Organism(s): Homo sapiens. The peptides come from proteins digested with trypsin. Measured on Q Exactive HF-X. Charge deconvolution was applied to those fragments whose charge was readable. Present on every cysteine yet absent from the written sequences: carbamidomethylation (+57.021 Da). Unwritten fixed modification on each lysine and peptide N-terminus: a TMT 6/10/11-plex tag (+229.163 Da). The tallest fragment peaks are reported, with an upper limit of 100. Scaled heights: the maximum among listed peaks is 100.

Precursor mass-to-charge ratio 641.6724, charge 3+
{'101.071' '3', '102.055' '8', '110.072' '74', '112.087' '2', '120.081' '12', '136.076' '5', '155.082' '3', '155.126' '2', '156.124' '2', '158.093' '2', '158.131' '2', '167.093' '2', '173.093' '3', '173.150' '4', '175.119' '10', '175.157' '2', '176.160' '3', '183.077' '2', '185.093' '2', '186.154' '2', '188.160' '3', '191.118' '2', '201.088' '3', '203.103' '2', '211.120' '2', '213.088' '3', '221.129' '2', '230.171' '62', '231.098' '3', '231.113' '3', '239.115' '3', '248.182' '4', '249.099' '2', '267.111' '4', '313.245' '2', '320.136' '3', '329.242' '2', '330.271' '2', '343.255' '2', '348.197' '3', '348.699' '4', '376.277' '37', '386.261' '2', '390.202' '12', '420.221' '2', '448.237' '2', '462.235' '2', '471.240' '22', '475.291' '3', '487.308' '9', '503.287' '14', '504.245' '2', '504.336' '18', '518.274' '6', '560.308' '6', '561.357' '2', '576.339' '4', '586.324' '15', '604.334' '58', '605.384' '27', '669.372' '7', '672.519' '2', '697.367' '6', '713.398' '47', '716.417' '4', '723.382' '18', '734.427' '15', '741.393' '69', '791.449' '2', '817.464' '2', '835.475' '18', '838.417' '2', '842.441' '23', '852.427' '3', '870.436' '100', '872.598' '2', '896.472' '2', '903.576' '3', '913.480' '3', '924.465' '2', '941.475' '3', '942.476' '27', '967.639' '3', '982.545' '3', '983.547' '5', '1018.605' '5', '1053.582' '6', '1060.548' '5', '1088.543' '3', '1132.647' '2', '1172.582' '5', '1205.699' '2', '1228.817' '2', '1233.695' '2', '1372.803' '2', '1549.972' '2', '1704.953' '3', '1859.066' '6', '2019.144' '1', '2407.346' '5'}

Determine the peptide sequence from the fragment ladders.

Precursor neutral mass is 1921.995 Da (m/z 641.6724, charge state 3+).

The y series is read from the C-terminus and starts from water plus a proton (19.018):
y1 376.277: +357.259 = K(+229.16)
y2 504.336: +128.059 = Q
y3 605.384: +101.048 = T
y4 734.427: +129.043 = E
y5 835.475: +101.048 = T
y6 982.545: +147.070 = F
y7 1053.582: +71.037 = A
Gap from the last y ion to MH+: 869.42 = a gap, left open

Start at 1.007 (a proton) and follow the b series from the N-terminus:
b1 390.202: +389.195 = C(+57.02) with the terminal +229.16
b2 503.287: +113.085 = L/I
b3 604.334: +101.047 = T
b4 741.393: +137.059 = H
b5 870.436: +129.043 = E
b6 941.475: +71.039 = A
b7 1088.543: +147.068 = F

Assigned peptide CLTHEAFTETQK, theoretical mass 1921.997 Da. Telling L from I takes more than these masses.

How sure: confident
Interpreted peaks: 870.436 is b_5 | 110.072 is Imm-H | 741.393 is b_4 | 230.171 is tag ion | 604.334 is b_3 | 713.398 is a_4 | 376.277 is y_1 | 605.384 is y_3 | 842.441 is a_5 | 471.240 is b_6++ | 835.475 is y_5 | 723.382 is b_4-H2O | 504.336 is y_2 | 734.427 is y_4 | 586.324 is b_3-H2O | 503.287 is b_2 | 390.202 is b_1 | 120.081 is Imm-F | 487.308 is y_2-NH3 | 102.055 is Imm-E | 1053.582 is y_7 | 1060.548 is a_7 | 267.111 is int(HE) | 716.417 is y_4-H2O | 576.339 is a_3 | 1088.543 is b_7 | 913.480 is a_6 | 201.088 is int(EA) | 239.115 is int(TH) | 173.093 is int(EA-CO) | 941.475 is b_6 | 982.545 is y_6 | 231.098 is int(TE) | 101.071 is Imm-Q | 213.088 is int(TE-H2O) | 852.427 is b_5-H2O | 475.291 is a_2 | 203.103 is int(TE-CO) | 249.099 is int(HE-H2O) | 183.077 is int(EA-H2O) | 817.464 is y_5-H2O | 211.120 is int(TH-CO) | 462.235 is b_6-H2O++